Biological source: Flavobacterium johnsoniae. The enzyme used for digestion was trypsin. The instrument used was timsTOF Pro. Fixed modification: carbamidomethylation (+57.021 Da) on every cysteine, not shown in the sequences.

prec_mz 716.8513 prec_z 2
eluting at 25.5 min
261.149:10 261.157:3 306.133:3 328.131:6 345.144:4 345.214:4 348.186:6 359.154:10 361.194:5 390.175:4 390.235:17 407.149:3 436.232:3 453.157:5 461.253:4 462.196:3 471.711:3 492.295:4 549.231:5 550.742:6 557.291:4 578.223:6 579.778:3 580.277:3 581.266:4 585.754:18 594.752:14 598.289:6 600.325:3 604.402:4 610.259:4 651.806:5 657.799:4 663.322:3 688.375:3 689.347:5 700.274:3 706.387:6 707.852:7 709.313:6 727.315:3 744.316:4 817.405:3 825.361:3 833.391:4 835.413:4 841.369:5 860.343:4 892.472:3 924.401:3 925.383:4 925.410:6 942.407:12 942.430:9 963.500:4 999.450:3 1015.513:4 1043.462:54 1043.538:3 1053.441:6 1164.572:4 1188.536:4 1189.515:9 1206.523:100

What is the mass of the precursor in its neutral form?
1431.688 Da, from (m/z − 1.00728) × 2.

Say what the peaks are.
y2+ +NK at 261.16, y3+ +S at 348.19, y5+ +YS at 598.29, y6+ +E at 727.32, y7+ +N at 841.37, y8+ +T at 942.41, y8++ at 471.71, y9+ +T at 1043.46, y10+ +Y at 1206.52, b3+ +IIY at 390.24, b6+ +TTN at 706.39, b7+ +E at 835.41, y5-H2O+ at 580.28, y5-NH3+ at 581.27, y6-H2O+ at 709.31, y8-H2O+ at 924.40, y8-NH3+ at 925.38, y10-H2O+ at 1188.54, y10-NH3+ at 1189.52, y10-H2O++ at 594.75, y11-NH3++ at 651.81, b6-H2O+ at 688.38, b6-NH3+ at 689.35, b7-H2O+ at 817.41, precursor-H2O++ at 707.85

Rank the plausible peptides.
IIYTTNEYSSNK
Posterior probability: 0.99

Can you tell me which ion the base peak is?
At m/z 1206.523: y10+, corresponding to the last 10 residues (YTTNEYSSNK), charge 1+.

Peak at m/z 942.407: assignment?
m/z 942.407 corresponds to y8+, i.e. the last 8 residues (TNEYSSNK), charge 1+.